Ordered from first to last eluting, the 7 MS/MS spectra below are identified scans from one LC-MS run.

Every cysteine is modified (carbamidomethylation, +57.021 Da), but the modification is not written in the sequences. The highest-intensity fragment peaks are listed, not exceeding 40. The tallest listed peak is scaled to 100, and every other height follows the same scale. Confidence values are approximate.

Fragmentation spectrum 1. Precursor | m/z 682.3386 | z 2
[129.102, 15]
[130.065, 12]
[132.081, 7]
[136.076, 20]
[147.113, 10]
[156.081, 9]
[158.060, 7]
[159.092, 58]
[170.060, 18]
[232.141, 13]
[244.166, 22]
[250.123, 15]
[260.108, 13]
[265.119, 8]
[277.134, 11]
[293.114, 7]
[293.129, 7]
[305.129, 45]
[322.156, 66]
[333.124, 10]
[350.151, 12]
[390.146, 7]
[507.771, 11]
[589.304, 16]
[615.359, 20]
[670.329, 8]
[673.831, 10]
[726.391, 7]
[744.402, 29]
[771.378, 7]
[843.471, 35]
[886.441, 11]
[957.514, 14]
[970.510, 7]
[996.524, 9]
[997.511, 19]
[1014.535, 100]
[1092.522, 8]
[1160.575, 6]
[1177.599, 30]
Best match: WYGNVENRTPK
Probability: 99%
Formula: C61H90N18O18 | Cleavages seen: 8 of 10 | Protein's organism: Fusobacterium nucleatum
Ion assignments: y1-H2O 129.102, imm. Y 136.076, y1 147.113, imm. W 159.092, y2 244.166, a2 322.156, b2 350.151, y9++ 507.771, y10++ 589.304, y5 615.359, p-NH3++ 673.831, y6-H2O 726.391, y6 744.402, y7 843.471, y8 957.514, y9-H2O 996.524, y9-NH3 997.511, y9 1014.535, y10-NH3 1160.575, y10 1177.599

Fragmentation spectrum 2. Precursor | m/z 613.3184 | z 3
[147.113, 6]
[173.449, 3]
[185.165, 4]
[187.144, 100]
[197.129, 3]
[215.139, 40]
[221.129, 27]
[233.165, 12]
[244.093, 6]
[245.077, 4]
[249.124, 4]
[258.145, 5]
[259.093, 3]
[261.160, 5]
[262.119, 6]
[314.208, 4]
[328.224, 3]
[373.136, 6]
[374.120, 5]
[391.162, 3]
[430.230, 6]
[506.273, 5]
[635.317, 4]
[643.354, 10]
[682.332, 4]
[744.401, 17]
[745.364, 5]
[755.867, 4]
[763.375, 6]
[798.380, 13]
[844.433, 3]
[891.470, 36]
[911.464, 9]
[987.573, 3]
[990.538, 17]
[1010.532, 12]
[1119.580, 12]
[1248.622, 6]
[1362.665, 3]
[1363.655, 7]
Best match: TIIFDEEVFTGRPADK
Probability: 99%
Formula: C83H128N20O27 | Cleavages seen: 11 of 15
Ion assignments: y1 147.113, a2 187.144, b2-H2O 197.129, b2 215.139, internal FT-CO 221.129, internal IF-CO 233.165, internal DE 245.077, internal FT 249.124, internal EE 259.093, internal IF 261.160, b3 328.224, internal DEE 374.120, y4 430.230, y6 643.354, y12++ 682.332, y7 744.401, y13++ 755.867, y8 891.470, y9 990.538, y10 1119.580, y11 1248.622, y12 1363.655

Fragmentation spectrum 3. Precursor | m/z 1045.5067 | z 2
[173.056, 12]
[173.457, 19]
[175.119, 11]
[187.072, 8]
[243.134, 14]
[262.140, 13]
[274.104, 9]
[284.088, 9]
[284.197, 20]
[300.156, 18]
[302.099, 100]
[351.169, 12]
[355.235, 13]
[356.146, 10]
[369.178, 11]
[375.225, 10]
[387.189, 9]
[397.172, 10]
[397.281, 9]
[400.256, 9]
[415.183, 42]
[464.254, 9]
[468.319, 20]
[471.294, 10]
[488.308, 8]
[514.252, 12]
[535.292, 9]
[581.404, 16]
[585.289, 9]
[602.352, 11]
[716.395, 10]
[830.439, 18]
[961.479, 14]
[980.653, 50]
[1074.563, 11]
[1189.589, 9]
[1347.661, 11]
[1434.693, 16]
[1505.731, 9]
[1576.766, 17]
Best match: DGELVAASSADLMNNNLIDK
Probability: 99%
Formula: C86H144N24O34S | Cleavages seen: 16 of 19 | Protein's organism: Fusobacterium nucleatum
Ion assignments: b2 173.056, internal GE 187.072, internal EL 243.134, y2 262.140, a3 274.104, b3-H2O 284.088, internal LVA 284.197, internal GEL 300.156, b3 302.099, internal LVAA 355.235, y3 375.225, a4 387.189, b4-H2O 397.172, b4 415.183, y4 488.308, b5 514.252, b6 585.289, y5 602.352, y6 716.395, y7 830.439, y8 961.479, y9 1074.563, y10 1189.589, y12 1347.661, y13 1434.693, y14 1505.731, y15 1576.766

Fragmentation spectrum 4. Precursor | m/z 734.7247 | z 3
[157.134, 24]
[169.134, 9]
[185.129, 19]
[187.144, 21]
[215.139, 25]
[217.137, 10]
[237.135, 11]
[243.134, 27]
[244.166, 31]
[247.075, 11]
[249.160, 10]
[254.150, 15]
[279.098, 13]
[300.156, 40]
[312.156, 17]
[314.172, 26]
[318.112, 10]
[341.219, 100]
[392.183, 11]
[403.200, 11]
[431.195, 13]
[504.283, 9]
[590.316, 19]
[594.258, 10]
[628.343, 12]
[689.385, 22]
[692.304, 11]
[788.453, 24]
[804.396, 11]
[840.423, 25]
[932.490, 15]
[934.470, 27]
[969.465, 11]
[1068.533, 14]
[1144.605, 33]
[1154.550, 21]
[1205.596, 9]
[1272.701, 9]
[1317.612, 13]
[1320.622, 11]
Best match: IADMIESGIKPIPEGFYPPK
Probability: 90%
Formula: C103H160N22O29S | Cleavages seen: 9 of 19 | Protein's organism: Fusobacterium nucleatum
Ion assignments: a2 157.134, b2 185.129, internal IE 243.134, y2 244.166, internal DM 247.075, b3 300.156, internal ADM 318.112, y3 341.219, a4 403.200, b4 431.195, y4 504.283, internal PEGFY 594.258, y11-NH3++ 628.343, y8 934.470, y10 1144.605, y11 1272.701
Looks chimeric with: LTFTPHIDGGDYVVVTNVEK/3 at m/z 735.38, with b2 215.139, y5 590.316, y6 689.385, y7 788.453, b11 1154.550, b12 1317.612

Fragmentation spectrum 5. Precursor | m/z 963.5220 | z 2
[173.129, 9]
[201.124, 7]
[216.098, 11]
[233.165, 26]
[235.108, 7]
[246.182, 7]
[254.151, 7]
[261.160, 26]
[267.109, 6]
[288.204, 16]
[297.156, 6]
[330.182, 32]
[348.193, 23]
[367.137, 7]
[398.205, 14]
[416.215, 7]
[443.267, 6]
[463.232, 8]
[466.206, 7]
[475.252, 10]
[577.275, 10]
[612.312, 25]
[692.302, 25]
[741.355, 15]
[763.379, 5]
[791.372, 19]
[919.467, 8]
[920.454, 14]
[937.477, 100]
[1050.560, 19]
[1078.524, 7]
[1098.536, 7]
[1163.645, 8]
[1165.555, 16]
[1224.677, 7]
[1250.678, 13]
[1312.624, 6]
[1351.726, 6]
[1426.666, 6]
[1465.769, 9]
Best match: IFSINTSLIPVEHNDVK
Probability: 99%
Formula: C87H140N22O27 | Cleavages seen: 12 of 16 | Protein's organism: Fusobacterium nucleatum
Ion assignments: internal SI-CO 173.129, internal SI 201.124, internal NT 216.098, a2 233.165, internal FS 235.108, y2 246.182, b2 261.160, internal EH 267.109, b3-H2O 330.182, b3 348.193, internal HND 367.137, internal SINT 416.215, b4-H2O 443.267, internal PVEH 463.232, internal HNDV 466.206, y4 475.252, internal PVEHN 577.275, y5 612.312, internal PVEHND 692.302, y6 741.355, y8-H2O 919.467, y8-NH3 920.454, y8 937.477, y9 1050.560, y10 1163.645, y11 1250.678, y12 1351.726, y13 1465.769
Looks chimeric with: ITGVENFSSAEVMASDLR/2 at m/z 963.47, with y2 288.204, y10 1078.524, y11 1165.555, y12 1312.624, y13 1426.666

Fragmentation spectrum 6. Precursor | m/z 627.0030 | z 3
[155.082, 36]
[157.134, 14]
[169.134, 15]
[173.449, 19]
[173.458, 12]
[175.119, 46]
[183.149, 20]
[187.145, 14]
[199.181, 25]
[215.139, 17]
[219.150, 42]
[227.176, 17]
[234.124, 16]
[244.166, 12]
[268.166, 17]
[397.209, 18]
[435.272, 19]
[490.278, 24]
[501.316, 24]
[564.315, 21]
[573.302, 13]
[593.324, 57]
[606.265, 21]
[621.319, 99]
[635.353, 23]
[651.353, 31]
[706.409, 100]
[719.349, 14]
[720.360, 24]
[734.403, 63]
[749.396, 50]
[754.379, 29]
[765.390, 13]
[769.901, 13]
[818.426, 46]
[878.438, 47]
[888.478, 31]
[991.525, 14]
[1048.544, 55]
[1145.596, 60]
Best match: RVFSMIPGLENAEFIR
Probability: 99%
Formula: C85H135N23O23S | Cleavages seen: 11 of 15 | Protein's organism: Fusobacterium nucleatum
Ion assignments: internal PG 155.082, y1 175.119, internal IPG 268.166, internal PGLE 397.209, y3 435.272, b4 490.278, y4 564.315, y10++ 573.302, a5 593.324, b5 621.319, y5 635.353, a6 706.409, b6 734.403, y6 749.396, y7 878.438, b8 888.478, y8 991.525, y9 1048.544, y10 1145.596

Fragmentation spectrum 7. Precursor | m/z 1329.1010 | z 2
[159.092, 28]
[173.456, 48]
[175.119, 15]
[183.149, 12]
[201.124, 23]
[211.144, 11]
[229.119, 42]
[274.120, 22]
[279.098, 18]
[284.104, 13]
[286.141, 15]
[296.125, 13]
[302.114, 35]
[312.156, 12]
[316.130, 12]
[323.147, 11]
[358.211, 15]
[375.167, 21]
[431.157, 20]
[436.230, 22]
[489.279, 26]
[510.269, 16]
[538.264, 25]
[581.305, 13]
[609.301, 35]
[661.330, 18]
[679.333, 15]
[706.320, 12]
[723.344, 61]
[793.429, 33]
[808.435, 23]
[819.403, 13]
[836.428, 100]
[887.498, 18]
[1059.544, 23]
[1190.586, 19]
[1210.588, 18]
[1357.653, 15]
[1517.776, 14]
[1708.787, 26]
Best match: TGEIHANLPYNFFEQGIDWENY
Probability: 90%
Formula: C123H165N29O38 | Cleavages seen: 7 of 21 | Protein's organism: Fusobacterium nucleatum
Ion assignments: imm. W 159.092, y2-NH3 279.098, internal GID 286.141, y2 296.125, internal HAN 323.147, internal PYN 375.167, internal DWE 431.157, internal IHAN 436.230, a5 510.269, b5 538.264, a6 581.305, b6 609.301, b12++ 679.333, b7-NH3 706.320, b7 723.344, a8 808.435, b8-NH3 819.403, b8 836.428, b11 1210.588, b12 1357.653

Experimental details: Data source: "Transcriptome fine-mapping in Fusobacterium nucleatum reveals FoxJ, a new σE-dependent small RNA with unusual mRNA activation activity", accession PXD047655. The material is from Fusobacterium nucleatum subsp. nucleatum ATCC 23726. Sample details: strain: ATCC 23726; material: cells; genome: NZ_CP028109.1. Enzyme: trypsin. Data were collected with HCD fragmentation on Orbitrap Fusion.